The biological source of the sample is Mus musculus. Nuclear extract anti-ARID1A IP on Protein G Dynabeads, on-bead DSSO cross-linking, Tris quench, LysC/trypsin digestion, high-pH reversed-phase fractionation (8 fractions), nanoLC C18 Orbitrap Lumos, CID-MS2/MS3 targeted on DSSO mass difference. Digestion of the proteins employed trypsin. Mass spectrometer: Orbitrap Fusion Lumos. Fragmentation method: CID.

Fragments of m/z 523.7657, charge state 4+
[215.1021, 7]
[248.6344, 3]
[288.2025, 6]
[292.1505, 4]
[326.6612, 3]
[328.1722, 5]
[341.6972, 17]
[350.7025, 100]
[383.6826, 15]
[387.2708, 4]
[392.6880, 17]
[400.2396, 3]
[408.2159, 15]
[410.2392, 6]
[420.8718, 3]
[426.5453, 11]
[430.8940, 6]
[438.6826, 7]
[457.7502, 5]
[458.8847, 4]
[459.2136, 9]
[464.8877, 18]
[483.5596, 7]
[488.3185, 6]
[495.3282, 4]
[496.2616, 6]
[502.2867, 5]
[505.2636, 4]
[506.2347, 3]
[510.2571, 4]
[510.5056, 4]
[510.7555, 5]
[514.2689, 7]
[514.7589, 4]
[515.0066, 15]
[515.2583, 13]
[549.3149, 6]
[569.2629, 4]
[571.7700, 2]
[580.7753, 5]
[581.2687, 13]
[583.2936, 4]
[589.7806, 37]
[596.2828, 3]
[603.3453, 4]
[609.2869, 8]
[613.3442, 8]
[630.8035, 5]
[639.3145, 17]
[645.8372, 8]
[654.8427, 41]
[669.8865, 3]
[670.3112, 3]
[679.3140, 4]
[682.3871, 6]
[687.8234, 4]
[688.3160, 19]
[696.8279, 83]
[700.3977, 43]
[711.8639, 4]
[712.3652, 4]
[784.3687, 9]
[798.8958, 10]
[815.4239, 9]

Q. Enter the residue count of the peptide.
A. 20 residues.

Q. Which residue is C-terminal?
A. Arginine (R)

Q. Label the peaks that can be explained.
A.
y6²⁺: 350.70
b14²⁺: 696.83
y6: 700.40
y12²⁺: 654.84
b12²⁺: 589.78
b14-NH3²⁺: 688.32
b13²⁺: 639.31
b8²⁺: 392.69
y6-H2O²⁺: 341.70
b8-H2O²⁺: 383.68
y7²⁺: 408.22
b12-NH3²⁺: 581.27
y15²⁺: 798.90
y7: 815.42
b8: 784.37
y12-H2O²⁺: 645.84
int PPAEVD: 609.29
int VD: 215.10
y6-H2O: 682.39
y2: 288.20
y4: 488.32
b5: 496.26
b3: 328.17
b13-NH3²⁺: 630.80
b12-H2O²⁺: 580.78
y8²⁺: 457.75
b6²⁺: 292.15
b6: 583.29
y13²⁺ M+1: 712.37
y13²⁺: 711.86
y5: 603.35
b14-H2O²⁺: 687.82
y3: 387.27
b5²⁺: 248.63
b7-H2O²⁺: 326.66

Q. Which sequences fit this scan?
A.
#1 RGNPASSNPPAEVDPDTVLR (0.99)

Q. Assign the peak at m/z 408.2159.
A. The identity of the m/z 408.2159 peak is y7²⁺: the last 7 residues (DPDTVLR), charge 2+.

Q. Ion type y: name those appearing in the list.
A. y2, y3, y4, y5, y6, y7, y8, y12, y13 and y15.

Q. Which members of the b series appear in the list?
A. b3, b5, b6, b8, b12, b13 and b14.

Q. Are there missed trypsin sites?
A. 1, located after R1.